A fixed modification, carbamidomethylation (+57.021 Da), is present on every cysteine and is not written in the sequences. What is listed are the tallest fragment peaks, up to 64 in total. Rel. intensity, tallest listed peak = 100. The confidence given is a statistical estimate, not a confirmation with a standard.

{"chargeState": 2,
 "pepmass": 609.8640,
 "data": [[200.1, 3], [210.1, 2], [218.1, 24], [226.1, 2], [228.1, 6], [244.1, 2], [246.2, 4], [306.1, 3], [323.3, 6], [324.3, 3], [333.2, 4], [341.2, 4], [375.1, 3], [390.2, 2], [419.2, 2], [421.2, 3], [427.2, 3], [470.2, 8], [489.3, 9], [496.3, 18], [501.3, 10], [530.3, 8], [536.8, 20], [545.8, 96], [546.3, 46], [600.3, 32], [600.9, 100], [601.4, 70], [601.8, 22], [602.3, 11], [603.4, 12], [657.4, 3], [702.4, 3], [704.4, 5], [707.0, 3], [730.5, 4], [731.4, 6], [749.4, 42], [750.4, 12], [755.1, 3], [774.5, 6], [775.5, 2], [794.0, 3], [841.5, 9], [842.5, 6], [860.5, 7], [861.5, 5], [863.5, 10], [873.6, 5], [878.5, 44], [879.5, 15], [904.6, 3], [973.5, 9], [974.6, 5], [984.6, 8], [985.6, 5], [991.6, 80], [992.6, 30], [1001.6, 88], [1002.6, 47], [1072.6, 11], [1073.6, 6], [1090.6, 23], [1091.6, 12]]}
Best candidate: KVIEFIRDAK (99%)
Modified residues: none; Chemical formula: C56H95N15O15; Error: +0.2 ppm; Intensity explained: 72%; Bonds covered: 9 of 9; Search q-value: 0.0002; Protein match: Sulfur reduction protein DsrE (BAE27_03035, A0A1E7YPU0); Location: 73-82; Species: Acidithiobacillus caldus; Residues the ladder does not order: none
Peak identities:
- y2, 218.1
- y3, 333.2
- y4, 489.3
- y5, 602.3
- y6, 749.4
- y7, 878.5
- y8, 991.6
- y8²⁺, 496.3
- y9, 1090.6
- y9²⁺, 545.8
- b2, 228.1
- b3, 341.2
- b4, 470.2
- b6, 730.5
- b8, 1001.6
- b8²⁺, 501.3
- b9, 1072.6
- y6-H2O, 731.4
- y7-H2O, 860.5
- y8-H2O, 973.5
- b2-H2O, 210.1
- b3-H2O, 323.3
- b8-NH3, 984.6
- b9²⁺ or y9-H2O²⁺, 536.8
- parent-H2O²⁺, 600.9
- y6 13C, 750.4
- y7 13C, 879.5
- b8-NH3 13C, 985.6
- y8 13C, 992.6
- b8 13C, 1002.6
- y9 13C, 1091.6

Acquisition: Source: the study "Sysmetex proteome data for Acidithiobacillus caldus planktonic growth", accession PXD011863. The sample was prepared from Acidithiobacillus caldus. The sample: material: planktonic cells. Proteins were cut into peptides with trypsin. For these measurements the instrument was LTQ Orbitrap Elite. The fragment scans are low resolution (about ±0.5 m/z).